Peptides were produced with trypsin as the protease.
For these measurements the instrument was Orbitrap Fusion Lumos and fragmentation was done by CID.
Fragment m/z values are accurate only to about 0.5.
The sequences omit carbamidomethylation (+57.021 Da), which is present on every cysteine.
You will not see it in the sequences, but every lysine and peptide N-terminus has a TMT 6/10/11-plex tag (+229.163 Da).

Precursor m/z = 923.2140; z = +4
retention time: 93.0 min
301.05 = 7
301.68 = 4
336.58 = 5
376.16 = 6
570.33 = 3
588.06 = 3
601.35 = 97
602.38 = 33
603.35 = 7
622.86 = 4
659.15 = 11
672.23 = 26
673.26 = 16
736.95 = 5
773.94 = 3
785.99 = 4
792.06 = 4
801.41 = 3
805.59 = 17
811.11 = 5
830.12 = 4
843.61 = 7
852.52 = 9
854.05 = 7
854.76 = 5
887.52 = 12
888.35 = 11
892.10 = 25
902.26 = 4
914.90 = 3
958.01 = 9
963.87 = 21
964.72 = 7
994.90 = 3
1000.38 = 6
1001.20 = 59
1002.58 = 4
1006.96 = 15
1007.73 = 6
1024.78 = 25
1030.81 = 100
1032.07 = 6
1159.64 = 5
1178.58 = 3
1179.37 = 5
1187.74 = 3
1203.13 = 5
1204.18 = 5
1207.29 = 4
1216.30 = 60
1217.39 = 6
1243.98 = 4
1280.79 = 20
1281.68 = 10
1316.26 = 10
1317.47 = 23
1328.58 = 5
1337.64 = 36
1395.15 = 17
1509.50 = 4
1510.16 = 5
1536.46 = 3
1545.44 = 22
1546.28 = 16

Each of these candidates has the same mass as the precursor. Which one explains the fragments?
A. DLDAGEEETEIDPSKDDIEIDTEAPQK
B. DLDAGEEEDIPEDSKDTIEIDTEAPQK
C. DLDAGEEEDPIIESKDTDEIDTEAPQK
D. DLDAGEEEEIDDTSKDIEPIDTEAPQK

Which one? B, DLDAGEEEDIPEDSKDTIEIDTEAPQK. b and y ions with a match: 16 for A, 21 for B, 16 for C and 14 for D.

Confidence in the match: 99%
Assignments: 601.35 = y3+, 1216.30 = b18++, 1337.64 = b20++, 602.38 = y3+ isotope, 672.23 = y4+, 1545.44 = b24++, 1280.79 = b19++, 1395.15 = b21++, 1316.26 = b10+, 301.05 = y3++, 376.16 = y1+, 1000.38 = y7-NH3+, 1159.64 = b17++, 336.58 = y4++, 1509.50 = b23++, 902.26 = y6+, 830.12 = b6+, 1243.98 = y18++, 1178.58 = y17-H2O++, 1187.74 = y17++, 801.41 = y5+